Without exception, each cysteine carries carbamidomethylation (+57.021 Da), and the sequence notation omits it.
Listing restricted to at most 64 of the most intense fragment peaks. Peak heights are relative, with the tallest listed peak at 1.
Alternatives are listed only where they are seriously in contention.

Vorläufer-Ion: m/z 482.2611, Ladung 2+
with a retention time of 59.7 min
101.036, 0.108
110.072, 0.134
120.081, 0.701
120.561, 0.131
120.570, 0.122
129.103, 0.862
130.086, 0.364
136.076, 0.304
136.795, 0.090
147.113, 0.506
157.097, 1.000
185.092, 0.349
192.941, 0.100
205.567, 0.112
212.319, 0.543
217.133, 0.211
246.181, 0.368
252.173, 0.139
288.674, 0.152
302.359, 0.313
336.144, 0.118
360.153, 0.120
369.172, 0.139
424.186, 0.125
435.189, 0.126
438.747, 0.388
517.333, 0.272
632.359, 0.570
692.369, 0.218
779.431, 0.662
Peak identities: 120.081 F immonium; 129.103 y1-H2O; 130.086 y1-NH3; 147.113 y1; 157.097 a2; 185.092 b2; 246.181 y2; 360.153 int. PFD; 435.189 int. FDAT; 438.747 y8 2+; 517.333 y5; 632.359 y6; 779.431 y7
Best hit: SPFDATVVK
Probability: 99%
Monoisotopic mass: 962.5073 Da
Error: +0.4 ppm
Explained intensity: 67%
Bond coverage: 6 of 8
Protein: Glutamyl-tRNA(Gln) amidotransferase subunit A, mitochondrial (HER2, Q03557)
Location: 74-82
Order not shown by the fragments: A5-V7

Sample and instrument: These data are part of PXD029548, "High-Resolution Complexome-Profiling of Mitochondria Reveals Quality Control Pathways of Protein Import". The sample derives from Saccharomyces cerevisiae. Conditions of this sample: material: isolated mitochondria; extract: digitonin-solubilised protein complexes, blue native gel slice; fraction: gel slice 113. The proteins were cleaved with trypsin. Instrument used: Orbitrap Exploris 480.